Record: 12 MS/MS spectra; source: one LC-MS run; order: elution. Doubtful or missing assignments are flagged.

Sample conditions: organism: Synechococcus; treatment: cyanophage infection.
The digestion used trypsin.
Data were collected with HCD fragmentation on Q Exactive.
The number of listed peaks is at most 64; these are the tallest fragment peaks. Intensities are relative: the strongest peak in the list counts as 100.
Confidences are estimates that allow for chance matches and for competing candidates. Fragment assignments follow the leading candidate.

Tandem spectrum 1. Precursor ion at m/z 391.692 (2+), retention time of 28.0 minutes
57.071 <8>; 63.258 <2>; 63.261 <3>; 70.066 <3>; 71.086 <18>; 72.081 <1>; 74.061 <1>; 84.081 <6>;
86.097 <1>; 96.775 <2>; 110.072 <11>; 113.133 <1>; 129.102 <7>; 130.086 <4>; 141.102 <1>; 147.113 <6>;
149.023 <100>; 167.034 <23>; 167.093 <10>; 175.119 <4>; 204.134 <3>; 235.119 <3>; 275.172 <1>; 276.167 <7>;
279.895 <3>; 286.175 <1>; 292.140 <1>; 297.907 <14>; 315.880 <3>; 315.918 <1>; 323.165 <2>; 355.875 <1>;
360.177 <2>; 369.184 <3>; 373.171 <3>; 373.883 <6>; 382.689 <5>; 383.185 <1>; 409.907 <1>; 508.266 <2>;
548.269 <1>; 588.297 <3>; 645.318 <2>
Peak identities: [(147.113, "y1 +K"), (204.134, "y2 +G"), (548.269, "y5 +NTE"), (645.318, "y6 +P"), (323.165, "y6^2"), (235.119, "b2 +HP"), (129.102, "y1-18"), (130.086, "y1-17"), (382.689, "parent-18^2"), (383.185, "parent-17^2"), (70.066, "Imm-P"), (74.061, "Imm-T"), (84.081, "Imm-K-17"), (110.072, "Imm-H")]
Assignment: HPNTEGK
Probability: 0.90
Chemical formula: C32H51N11O12
Bonds covered: 4 of 6

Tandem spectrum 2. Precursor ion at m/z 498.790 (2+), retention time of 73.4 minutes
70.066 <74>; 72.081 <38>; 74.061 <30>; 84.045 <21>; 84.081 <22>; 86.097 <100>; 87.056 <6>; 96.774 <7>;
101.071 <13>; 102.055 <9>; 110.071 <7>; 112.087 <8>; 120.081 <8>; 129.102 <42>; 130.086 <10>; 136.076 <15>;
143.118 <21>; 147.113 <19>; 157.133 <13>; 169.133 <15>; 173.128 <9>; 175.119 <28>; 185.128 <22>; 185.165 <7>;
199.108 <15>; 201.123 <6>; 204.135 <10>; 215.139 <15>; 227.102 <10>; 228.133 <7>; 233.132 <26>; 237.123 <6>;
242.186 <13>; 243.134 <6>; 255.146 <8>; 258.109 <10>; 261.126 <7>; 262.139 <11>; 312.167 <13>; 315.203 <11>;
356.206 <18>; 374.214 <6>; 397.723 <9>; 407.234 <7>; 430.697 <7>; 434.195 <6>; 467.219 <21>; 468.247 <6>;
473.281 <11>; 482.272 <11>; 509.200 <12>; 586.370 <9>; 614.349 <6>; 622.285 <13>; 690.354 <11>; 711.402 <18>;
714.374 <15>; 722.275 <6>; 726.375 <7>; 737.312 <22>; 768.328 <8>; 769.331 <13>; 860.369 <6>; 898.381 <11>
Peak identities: [(147.113, "y1 +K"), (315.203, "y3 +PA"), (614.349, "y6 +AVE"), (711.402, "y7 +P"), (356.206, "y7^2"), (185.128, "b2 +IA"), (129.102, "y1-18"), (130.086, "y1-17"), (201.123, "y2-17"), (397.723, "y8-18^2"), (157.133, "a2"), (70.066, "Imm-P"), (72.081, "Imm-V"), (74.061, "Imm-T"), (84.045, "Imm-E-18"), (84.081, "Imm-K-17"), (86.097, "Imm-L/I"), (102.055, "Imm-E")]
Assignment: IATPAVEPAK
Probability: 0.99
Chemical formula: C45H77N11O14
Bonds covered: 5 of 9

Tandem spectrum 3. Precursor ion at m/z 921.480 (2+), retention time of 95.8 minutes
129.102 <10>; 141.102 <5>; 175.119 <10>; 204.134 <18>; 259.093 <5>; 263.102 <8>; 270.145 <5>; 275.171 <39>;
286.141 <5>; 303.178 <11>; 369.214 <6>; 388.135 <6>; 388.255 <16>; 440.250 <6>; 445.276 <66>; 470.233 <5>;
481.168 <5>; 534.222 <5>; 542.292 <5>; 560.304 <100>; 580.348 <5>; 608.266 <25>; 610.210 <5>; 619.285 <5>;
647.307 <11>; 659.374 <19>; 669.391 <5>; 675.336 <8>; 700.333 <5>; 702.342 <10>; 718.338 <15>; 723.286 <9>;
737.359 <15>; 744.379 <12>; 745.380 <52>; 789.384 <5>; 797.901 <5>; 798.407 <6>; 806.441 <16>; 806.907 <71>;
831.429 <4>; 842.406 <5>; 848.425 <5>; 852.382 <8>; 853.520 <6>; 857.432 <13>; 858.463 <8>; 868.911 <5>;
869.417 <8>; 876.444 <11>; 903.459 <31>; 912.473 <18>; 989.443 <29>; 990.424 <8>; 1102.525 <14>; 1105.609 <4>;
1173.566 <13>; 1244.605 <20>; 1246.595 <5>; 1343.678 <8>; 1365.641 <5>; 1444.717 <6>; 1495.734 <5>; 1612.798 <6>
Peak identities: [(175.119, "y1 +R"), (303.178, "y2 +Q"), (737.359, "y6"), (852.382, "y7 +D"), (989.443, "y8 +H"), (1102.525, "y9 +I"), (1173.566, "y10 +A"), (1244.605, "y11 +A"), (1343.678, "y12 +V"), (1444.717, "y13 +T"), (1612.798, "y15 +PA"), (806.907, "y15^2"), (857.432, "y16^2 +T"), (669.391, "b7"), (853.520, "b9 +AI"), (1105.609, "b11 +HD"), (797.901, "y15-18^2"), (848.425, "y16-18^2"), (580.348, "b6-18"), (912.473, "parent-18^2"), (270.145, "internal TPA"), (369.214, "internal PATV"), (440.250, "internal PATVA"), (798.407, "y15-18^2+i")]
Assignment: KTPATVAAIHDSAFEQR
Probability: 0.99
Chemical formula: C80H128N24O26
Bonds covered: 12 of 16

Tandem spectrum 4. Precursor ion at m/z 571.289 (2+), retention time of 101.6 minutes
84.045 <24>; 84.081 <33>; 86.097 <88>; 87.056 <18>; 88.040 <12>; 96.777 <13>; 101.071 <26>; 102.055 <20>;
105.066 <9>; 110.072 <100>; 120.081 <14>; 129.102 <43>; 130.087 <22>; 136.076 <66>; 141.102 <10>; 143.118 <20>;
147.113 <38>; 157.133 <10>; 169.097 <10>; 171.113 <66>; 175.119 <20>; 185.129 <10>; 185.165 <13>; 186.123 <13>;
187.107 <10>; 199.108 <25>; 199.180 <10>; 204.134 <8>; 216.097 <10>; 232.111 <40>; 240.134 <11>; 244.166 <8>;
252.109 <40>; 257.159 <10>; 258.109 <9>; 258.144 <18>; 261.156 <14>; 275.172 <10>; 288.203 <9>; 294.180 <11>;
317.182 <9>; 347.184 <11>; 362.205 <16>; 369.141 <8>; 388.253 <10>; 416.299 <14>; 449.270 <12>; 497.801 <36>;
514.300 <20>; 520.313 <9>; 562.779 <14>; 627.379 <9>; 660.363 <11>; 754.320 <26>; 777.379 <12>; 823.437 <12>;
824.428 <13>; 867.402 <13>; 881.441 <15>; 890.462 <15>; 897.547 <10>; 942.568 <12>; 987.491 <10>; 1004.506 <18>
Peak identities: [(147.113, "y1 +K"), (275.172, "y2 +Q"), (388.253, "y3 +L"), (777.379, "y6 +MEE"), (890.462, "y7 +L"), (1004.506, "y8 +N"), (252.109, "b2 +HN"), (754.320, "b6"), (867.402, "b7 +L"), (129.102, "y1-18"), (130.087, "y1-17"), (257.159, "y2-18"), (258.144, "y2-17"), (987.491, "y8-17"), (347.184, "b3-18"), (562.779, "parent-17^2"), (84.045, "Imm-E-18"), (84.081, "Imm-K-17"), (86.097, "Imm-L/I"), (87.056, "Imm-N"), (101.071, "Imm-Q"), (102.055, "Imm-E"), (110.072, "Imm-H")]
Assignment: HNLMEELQK
Probability: 0.99
Chemical formula: C48H80N14O16S
Bonds covered: 6 of 8

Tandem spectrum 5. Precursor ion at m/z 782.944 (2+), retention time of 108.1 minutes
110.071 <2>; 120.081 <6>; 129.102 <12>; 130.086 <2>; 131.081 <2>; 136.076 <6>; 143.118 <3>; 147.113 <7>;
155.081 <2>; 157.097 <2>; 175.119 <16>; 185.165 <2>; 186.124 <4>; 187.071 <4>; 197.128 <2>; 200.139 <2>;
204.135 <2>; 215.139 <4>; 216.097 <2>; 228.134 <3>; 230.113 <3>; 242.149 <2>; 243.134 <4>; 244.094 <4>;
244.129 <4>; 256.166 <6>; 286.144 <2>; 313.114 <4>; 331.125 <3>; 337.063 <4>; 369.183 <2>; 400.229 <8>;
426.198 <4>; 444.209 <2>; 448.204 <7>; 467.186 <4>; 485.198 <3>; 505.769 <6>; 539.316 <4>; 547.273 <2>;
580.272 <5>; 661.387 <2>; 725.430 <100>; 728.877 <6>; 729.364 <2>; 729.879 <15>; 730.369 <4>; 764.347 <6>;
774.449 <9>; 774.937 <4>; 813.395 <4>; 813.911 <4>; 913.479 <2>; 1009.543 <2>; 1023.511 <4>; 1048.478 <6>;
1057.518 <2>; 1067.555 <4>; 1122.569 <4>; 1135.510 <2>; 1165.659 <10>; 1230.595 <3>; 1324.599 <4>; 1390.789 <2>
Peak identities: [(175.119, "y1 +R"), (1165.659, "y10"), (661.387, "y11^2 +R"), (725.430, "y12^2 +K"), (244.129, "b2 +DK"), (400.229, "b3 +R"), (369.183, "b6-18^2")]
Assignment: DKRPEEAIPLIQR
Probability: 0.85
Chemical formula: C68H117N21O21
Bonds covered: 4 of 12

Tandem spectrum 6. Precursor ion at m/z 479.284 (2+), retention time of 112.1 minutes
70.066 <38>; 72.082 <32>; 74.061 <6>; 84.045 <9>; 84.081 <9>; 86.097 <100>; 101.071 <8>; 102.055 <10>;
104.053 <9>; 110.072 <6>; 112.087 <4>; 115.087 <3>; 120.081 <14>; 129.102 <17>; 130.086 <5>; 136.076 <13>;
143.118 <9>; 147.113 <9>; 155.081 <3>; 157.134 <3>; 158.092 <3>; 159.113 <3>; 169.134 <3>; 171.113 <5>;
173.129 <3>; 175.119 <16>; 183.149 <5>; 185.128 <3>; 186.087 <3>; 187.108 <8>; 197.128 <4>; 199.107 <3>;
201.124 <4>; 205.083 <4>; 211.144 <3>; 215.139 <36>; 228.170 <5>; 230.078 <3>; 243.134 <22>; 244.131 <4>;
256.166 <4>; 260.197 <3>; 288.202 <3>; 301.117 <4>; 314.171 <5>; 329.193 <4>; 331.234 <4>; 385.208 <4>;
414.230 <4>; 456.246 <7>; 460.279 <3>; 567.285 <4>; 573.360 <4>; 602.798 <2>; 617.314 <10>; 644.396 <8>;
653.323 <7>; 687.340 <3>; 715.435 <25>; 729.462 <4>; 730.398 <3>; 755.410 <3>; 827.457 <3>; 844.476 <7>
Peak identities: [(147.113, "y1 +K"), (260.197, "y2 +I"), (331.234, "y3 +A"), (460.279, "y4 +E"), (573.360, "y5 +L"), (644.396, "y6 +A"), (715.435, "y7 +A"), (844.476, "y8 +E"), (243.134, "b2 +LE"), (314.171, "b3 +A"), (385.208, "b4 +A"), (129.102, "y1-18"), (130.086, "y1-17"), (827.457, "y8-17"), (414.230, "y8-17^2"), (215.139, "a2"), (157.134, "internal AL-28"), (185.128, "internal AL"), (256.166, "internal AAL"), (84.045, "Imm-E-18"), (84.081, "Imm-K-17"), (86.097, "Imm-L/I"), (102.055, "Imm-E")]
Assignment: LEAALEAIK
Probability: 0.99
Chemical formula: C43H76N10O14
Bonds covered: 8 of 8

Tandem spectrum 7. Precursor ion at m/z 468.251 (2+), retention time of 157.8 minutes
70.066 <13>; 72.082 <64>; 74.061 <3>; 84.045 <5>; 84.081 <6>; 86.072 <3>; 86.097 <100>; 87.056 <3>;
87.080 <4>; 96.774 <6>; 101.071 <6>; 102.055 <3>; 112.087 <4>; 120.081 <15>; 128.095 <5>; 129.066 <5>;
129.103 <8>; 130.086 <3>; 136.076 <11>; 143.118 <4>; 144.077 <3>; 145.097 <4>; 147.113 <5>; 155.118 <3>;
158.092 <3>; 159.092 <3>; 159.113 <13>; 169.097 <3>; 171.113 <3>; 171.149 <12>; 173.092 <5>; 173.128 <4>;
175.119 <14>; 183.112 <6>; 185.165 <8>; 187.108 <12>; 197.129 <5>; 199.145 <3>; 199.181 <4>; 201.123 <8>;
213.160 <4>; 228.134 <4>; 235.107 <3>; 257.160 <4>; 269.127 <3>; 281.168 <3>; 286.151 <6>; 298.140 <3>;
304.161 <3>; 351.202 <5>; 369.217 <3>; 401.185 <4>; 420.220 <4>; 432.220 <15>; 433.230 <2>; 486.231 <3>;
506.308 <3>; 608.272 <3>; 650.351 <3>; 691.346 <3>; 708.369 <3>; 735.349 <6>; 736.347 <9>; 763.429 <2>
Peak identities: [(175.119, "y1 +R"), (708.369, "y6"), (228.134, "b2 +QV"), (432.220, "b4 +FG"), (158.092, "y1-17"), (691.346, "y6-17"), (101.071, "a1"), (143.118, "internal GL-28"), (171.113, "internal GL"), (72.082, "Imm-V"), (84.045, "Imm-E-18"), (86.097, "Imm-L/I"), (102.055, "Imm-E"), (112.087, "Imm-R-17"), (120.081, "Imm-F")]
Assignment: QVFGLESR
Probability: 0.70

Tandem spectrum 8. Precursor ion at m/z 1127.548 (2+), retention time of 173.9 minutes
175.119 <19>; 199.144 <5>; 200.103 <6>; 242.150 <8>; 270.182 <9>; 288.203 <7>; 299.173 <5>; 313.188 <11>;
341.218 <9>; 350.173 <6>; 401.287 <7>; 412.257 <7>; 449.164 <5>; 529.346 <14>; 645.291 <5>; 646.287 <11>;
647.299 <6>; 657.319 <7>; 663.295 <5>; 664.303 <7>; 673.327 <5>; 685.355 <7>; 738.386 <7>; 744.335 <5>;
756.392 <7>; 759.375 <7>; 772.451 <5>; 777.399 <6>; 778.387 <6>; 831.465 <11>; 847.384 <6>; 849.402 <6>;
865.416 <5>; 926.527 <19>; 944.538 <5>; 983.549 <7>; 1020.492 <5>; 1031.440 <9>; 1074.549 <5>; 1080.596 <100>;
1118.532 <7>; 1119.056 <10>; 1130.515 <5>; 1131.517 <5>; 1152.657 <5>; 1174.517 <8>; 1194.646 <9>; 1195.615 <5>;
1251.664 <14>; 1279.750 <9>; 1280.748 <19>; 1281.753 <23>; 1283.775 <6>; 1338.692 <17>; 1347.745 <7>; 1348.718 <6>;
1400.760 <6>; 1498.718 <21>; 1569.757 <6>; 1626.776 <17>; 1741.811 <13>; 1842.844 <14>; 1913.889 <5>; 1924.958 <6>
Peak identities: [(175.119, "y1 +R"), (288.203, "y2 +L"), (401.287, "y3 +L"), (529.346, "y5 +GA"), (772.451, "y7 +GW"), (926.527, "y9 +PG"), (983.549, "y10 +G"), (1080.596, "y11 +P"), (1194.646, "y12 +N"), (1251.664, "y13 +G"), (1338.692, "y14 +S"), (1498.718, "y15 +C[+57.0215]"), (1569.757, "y16 +A"), (1626.776, "y17 +G"), (1741.811, "y18 +D"), (1842.844, "y19 +T"), (1913.889, "y20 +A"), (199.144, "b2 +VV"), (270.182, "b3 +A"), (341.218, "b4 +A"), (412.257, "b5 +A"), (685.355, "b8 +TDG"), (756.392, "b9 +A"), (1174.517, "b13"), (738.386, "b9-18"), (1118.532, "parent-18^2"), (1119.056, "parent-17^2"), (242.150, "internal VAA"), (313.188, "internal VAAA")]
Assignment: VVAAATDGAC[+57.0215]SGNPGPGGWGALLR
Probability: 0.90
Chemical formula: C96H152N30O31S
Bonds covered: 19 of 23

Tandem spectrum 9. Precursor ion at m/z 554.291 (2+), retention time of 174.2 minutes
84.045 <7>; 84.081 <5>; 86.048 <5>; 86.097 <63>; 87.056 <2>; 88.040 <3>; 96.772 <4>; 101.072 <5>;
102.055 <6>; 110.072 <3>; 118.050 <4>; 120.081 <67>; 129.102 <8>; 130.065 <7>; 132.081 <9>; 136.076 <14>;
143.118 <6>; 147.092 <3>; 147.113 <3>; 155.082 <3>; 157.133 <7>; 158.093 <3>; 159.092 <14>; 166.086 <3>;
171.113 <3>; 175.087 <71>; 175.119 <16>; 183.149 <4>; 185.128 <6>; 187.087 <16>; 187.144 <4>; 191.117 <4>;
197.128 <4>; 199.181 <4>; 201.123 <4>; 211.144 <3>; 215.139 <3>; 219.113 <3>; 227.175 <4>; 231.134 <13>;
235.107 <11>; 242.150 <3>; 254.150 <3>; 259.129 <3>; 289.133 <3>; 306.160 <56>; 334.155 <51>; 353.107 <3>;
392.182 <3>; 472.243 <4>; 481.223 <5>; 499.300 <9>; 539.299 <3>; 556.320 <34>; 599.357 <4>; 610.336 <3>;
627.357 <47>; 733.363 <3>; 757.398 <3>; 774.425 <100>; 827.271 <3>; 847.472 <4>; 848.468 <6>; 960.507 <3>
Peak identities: [(175.119, "y1 +R"), (499.300, "y4 +PNL"), (556.320, "y5 +G"), (627.357, "y6 +A"), (774.425, "y7 +F"), (960.507, "y8 +W"), (334.155, "b2 +FW"), (481.223, "b3 +F"), (158.093, "y1-17"), (539.299, "y5-17"), (610.336, "y6-17"), (757.398, "y7-17"), (472.243, "y8-17^2"), (306.160, "a2"), (155.082, "internal GP"), (191.117, "internal FA-28"), (219.113, "internal FA"), (86.097, "Imm-L/I"), (87.056, "Imm-N"), (120.081, "Imm-F"), (159.092, "Imm-W")]
Assignment: FWFAGPNLR
Probability: 0.99
Chemical formula: C55H74N14O11
Bonds covered: 6 of 8

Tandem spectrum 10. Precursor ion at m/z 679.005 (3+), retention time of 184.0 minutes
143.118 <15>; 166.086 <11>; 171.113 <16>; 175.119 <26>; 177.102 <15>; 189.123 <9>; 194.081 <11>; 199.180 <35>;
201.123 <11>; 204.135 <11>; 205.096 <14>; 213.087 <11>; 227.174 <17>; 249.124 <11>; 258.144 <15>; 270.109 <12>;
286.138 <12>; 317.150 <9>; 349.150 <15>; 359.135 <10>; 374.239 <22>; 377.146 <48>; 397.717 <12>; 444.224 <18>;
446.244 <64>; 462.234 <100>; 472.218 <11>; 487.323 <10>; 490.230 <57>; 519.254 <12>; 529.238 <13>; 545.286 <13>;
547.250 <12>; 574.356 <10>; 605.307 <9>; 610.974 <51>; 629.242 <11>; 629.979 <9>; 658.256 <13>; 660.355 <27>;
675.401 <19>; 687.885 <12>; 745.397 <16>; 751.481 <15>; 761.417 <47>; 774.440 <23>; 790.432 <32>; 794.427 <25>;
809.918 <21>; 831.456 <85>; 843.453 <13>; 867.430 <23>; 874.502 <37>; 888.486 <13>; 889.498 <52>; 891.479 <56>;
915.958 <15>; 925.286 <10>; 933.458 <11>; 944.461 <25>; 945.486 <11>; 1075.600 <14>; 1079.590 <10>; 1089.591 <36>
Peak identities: [(175.119, "y1 +R"), (761.417, "y6"), (874.502, "y7 +L"), (1089.591, "y9 +SQ"), (687.885, "y12^2 +TAI"), (745.397, "y13^2 +D"), (809.918, "y14^2 +E"), (867.430, "y15^2 +D"), (915.958, "y16^2 +P"), (610.974, "y16^3"), (944.461, "y17^2 +G"), (629.979, "y17^3"), (205.096, "b2 +FG"), (177.102, "a2"), (270.109, "internal GPD"), (629.242, "internal PDEDTA")]
Assignment: FGPDEDTAISQLTDELKR
Probability: 0.99
Chemical formula: C87H139N23O33
Bonds covered: 10 of 17

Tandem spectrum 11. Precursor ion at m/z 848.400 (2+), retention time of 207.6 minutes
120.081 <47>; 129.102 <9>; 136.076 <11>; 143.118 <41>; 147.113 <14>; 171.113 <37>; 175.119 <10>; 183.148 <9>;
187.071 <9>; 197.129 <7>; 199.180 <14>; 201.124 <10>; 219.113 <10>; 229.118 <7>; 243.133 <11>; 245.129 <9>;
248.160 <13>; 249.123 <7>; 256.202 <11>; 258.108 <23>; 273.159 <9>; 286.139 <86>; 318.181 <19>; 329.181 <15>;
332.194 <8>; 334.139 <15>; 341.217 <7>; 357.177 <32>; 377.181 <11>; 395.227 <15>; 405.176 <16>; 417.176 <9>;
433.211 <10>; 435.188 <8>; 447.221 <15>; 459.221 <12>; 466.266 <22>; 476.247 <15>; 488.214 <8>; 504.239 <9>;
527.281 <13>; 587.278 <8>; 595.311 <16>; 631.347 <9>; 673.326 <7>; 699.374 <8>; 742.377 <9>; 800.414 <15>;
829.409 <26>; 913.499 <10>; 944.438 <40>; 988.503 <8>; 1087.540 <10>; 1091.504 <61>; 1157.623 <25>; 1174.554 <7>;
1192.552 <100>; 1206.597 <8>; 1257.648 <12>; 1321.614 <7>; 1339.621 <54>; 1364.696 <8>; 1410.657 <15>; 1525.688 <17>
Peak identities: [(147.113, "y1 +K"), (248.160, "y2 +T"), (395.227, "y3 +F"), (466.266, "y4 +A"), (595.311, "y5 +E"), (742.377, "y6 +F"), (829.409, "y7 +S"), (944.438, "y8 +D"), (1091.504, "y9 +F"), (1192.552, "y10 +T"), (1339.621, "y11 +F"), (1410.657, "y12 +A"), (1525.688, "y13 +D"), (171.113, "b2 +VA"), (286.139, "b3 +D"), (357.177, "b4 +A"), (129.102, "y1-18"), (1321.614, "y11-18"), (587.278, "b6-18"), (143.118, "a2"), (329.181, "a4"), (187.071, "internal AD"), (219.113, "internal AF"), (249.123, "internal FT"), (258.108, "internal ADA"), (334.139, "internal DAF"), (405.176, "internal ADAF"), (435.188, "internal DAFT"), (120.081, "Imm-F")]
Assignment: VADAFTFDSFEAFTK
Probability: 0.99
Chemical formula: C80H110N16O25
Bonds covered: 13 of 14

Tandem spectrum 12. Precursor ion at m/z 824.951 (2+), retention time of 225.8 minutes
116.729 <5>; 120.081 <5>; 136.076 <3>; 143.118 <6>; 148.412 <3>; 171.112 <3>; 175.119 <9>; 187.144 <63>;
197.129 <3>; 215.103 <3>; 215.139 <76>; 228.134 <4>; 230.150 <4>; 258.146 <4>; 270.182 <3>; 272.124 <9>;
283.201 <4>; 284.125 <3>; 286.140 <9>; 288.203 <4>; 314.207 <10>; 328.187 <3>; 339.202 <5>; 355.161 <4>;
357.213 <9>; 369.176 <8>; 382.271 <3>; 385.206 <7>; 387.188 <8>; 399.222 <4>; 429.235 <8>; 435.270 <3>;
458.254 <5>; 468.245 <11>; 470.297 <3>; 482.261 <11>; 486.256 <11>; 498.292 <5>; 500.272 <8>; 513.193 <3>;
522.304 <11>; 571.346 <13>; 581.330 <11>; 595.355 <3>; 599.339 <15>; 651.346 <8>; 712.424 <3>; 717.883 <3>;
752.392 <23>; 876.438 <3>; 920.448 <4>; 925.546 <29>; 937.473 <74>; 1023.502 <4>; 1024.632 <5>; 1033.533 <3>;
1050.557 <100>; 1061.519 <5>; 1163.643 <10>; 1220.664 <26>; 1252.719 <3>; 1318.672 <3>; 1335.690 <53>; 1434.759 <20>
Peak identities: [(175.119, "y1 +R"), (288.203, "y2 +L"), (435.270, "y3 +F"), (522.304, "y4 +S"), (651.346, "y5 +E"), (752.392, "y6 +T"), (937.473, "y8 +NA"), (1050.557, "y9 +I"), (1163.643, "y10 +I"), (1220.664, "y11 +G"), (1335.690, "y12 +D"), (1434.759, "y13 +V"), (717.883, "y13^2"), (215.139, "b2 +TL"), (314.207, "b3 +V"), (429.235, "b4 +D"), (486.256, "b5 +G"), (599.339, "b6 +I"), (712.424, "b7 +I"), (920.448, "y8-17"), (1033.533, "y9-17"), (1318.672, "y12-17"), (197.129, "b2-18"), (468.245, "b5-18"), (581.330, "b6-18"), (187.144, "a2"), (571.346, "a6"), (143.118, "internal GI-28"), (171.112, "internal GI"), (215.103, "internal VD"), (228.134, "internal IN"), (272.124, "internal VDG"), (286.140, "internal DGI"), (328.187, "internal LVD"), (385.206, "internal LVDG"), (399.222, "internal DGII"), (120.081, "Imm-F")]
Assignment: TLVDGIINATESFLR
Probability: 0.99
Chemical formula: C73H121N19O24
Bonds covered: 12 of 14